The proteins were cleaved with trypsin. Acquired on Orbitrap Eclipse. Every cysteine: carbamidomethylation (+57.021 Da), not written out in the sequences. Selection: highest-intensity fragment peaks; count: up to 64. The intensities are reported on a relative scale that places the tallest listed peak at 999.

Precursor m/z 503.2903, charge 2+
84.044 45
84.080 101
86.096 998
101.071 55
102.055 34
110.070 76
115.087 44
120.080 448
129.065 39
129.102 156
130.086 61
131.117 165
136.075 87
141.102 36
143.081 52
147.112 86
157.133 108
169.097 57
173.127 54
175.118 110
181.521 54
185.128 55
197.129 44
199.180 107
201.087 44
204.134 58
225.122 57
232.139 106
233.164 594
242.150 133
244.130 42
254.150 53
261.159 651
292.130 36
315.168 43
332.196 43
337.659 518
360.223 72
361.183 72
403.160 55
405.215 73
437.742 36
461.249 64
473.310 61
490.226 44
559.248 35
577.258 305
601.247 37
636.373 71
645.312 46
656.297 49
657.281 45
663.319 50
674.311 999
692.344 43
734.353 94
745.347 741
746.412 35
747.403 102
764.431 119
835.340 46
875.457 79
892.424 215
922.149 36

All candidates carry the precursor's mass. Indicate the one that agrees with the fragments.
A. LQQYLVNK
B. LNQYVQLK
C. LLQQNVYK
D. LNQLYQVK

A. How many b and y ions does each candidate match? 7 for A, 1 for B, 1 for C and 1 for D.

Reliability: 0.99
Fragment ions: 147.112 y1, 261.159 y2, 360.223 y3, 473.310 y4, 636.373 y5, 764.431 y6, 242.150 b2, 129.102 y1-H2O, 130.086 y1-NH3, 244.130 y2-NH3, 747.403 y6-NH3, 875.457 y7-NH3, 225.122 b2-NH3, 405.215 internal-QYL, 84.044 imm Q-NH3, 84.080 imm K-NH3, 86.096 imm L/I, 101.071 imm Q, 136.075 imm Y
Another precursor seems to contribute: LFAPSEEGR, charge 2, m/z 503.26; its peaks: 175.118 y1, 232.139 y2, 332.196 b3, 361.183 y3, 490.226 y4, 577.258 y5, 674.311 y6, 745.347 y7